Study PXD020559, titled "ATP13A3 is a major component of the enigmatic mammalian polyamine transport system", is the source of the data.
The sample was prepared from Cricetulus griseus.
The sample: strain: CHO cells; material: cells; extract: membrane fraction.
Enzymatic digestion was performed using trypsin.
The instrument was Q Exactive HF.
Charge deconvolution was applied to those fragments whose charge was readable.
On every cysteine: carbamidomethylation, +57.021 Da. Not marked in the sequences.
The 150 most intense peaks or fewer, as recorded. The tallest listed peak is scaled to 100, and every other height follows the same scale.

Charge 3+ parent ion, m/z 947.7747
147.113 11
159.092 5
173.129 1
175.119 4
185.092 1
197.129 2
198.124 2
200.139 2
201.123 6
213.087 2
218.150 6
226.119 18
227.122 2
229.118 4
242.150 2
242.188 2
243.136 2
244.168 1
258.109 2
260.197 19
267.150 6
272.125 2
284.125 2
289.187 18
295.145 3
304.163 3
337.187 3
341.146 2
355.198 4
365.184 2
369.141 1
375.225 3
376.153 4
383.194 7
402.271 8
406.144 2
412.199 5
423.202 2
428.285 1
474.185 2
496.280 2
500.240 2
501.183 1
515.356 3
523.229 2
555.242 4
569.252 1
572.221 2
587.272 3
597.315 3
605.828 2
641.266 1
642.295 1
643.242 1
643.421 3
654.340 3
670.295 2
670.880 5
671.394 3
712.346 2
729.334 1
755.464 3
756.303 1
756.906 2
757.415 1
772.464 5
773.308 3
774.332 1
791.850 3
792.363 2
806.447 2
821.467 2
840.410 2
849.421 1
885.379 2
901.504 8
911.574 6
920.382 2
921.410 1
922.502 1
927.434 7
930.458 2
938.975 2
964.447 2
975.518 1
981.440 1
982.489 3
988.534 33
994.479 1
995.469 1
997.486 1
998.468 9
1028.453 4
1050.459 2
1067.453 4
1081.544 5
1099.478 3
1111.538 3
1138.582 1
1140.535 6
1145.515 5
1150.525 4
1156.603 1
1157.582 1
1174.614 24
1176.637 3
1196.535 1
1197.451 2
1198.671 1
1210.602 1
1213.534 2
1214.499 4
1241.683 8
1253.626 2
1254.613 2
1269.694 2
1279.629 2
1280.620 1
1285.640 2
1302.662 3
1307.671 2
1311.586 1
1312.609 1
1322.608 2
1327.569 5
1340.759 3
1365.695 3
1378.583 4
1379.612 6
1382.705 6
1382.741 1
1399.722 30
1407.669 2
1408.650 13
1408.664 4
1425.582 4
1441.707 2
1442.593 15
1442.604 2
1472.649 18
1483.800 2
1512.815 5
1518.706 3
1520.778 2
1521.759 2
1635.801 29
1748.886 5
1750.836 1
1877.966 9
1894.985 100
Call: VEM[Oxidation]FFKDDANNDPQWSEEQLIAAK
P(correct): 99%
Monoisotopic mass: 2840.2963 Da
Error: +2.1 ppm
Matched intensity: 33%
Cleavages seen: 20 of 23
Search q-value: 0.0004
Precursor neutral mass: 2840.302 Da
Order not fixed by the main ion series: V1-E2, K6-D8
Peak annotations: y1 147.113, imm W 159.092, y2-H2O 200.139, a2 201.123, y2 218.150, b2 229.118, y3 289.187, int DPQ 341.146, b3 376.153, y4 402.271, int PQW 412.199, int SEEQ 474.185, int EEQL 500.240, y5 515.356, b4 523.229, a5 642.295, y6 643.421, b5 670.295, y7 772.464, b7-CH4SO 849.421, y8 901.504, b8-CH4SO 964.447, y9 988.534, b8 1028.453, b9 1099.478, y10-H2O 1156.603, y10-NH3 1157.582, y10 1174.614, b10 1213.534, y11-NH3 1285.640, y11 1302.662, b22++ 1312.609, b11 1327.569, y12-NH3 1382.705, y12 1399.722, b12-NH3 1425.582, b12 1442.593